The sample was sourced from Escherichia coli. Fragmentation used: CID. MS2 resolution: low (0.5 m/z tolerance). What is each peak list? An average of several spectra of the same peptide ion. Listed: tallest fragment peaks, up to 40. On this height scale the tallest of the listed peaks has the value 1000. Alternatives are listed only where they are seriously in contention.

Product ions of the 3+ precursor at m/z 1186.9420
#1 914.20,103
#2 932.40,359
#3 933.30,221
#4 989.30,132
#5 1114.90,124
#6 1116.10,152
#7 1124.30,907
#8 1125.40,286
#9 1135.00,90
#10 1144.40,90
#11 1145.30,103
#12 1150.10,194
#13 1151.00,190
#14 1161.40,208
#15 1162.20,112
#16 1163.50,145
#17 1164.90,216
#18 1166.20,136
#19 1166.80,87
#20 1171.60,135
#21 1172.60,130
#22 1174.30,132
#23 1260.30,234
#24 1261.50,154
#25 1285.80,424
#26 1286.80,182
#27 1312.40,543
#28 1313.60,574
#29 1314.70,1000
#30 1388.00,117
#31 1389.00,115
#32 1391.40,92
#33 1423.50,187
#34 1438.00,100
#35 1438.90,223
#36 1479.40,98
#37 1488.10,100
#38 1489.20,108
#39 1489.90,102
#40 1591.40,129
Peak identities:
1260.30 y12
1124.30 y22(2+)
1285.80 y25(2+)
1388.00 y27(2+)
1423.50 y28(2+)
1488.10 y29(2+)
932.40 b9
989.30 b10
1312.40 b13
1150.10 b23(2+)
1591.40 b31(2+)
914.20 b9-H2O
1489.20 b30-H2O(2+)
1391.40 b28(2+) or b14-H2O
933.30 b9+i
1261.50 y12+i
Candidate sequences: {"ASQNAIEAFGPLLPEFLGGSADLAPSNLTLWSGSK": "weak"}